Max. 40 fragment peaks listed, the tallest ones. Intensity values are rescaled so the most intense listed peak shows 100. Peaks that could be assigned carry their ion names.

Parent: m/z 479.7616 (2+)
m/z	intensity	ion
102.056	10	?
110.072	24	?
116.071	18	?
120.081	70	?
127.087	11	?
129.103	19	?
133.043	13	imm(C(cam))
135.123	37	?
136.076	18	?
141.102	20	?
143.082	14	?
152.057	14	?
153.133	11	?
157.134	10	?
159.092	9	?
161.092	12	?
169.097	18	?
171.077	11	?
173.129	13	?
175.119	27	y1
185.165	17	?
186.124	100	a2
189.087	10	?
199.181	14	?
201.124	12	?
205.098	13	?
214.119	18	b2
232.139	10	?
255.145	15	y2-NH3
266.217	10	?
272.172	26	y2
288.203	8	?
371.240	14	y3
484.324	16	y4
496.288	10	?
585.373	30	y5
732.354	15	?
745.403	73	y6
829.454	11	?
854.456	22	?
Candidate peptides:
  NVC[+57.0215]TLVPR, secure
Modified residues: carbamidomethylation on C3
Chemical formula: C40H71N13O12S
Monoisotopic mass: 957.5066 Da
Intensity explained: 40%
Cleavages seen: 6 of 7
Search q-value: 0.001
Measured neutral mass: 957.509 Da

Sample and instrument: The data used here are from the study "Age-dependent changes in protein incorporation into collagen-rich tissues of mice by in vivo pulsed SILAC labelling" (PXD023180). This one is from Mus musculus. Experimental condition: treatment: pulsed SILAC heavy lysine diet. Digestion was done with trypsin. Fragmentation | HCD.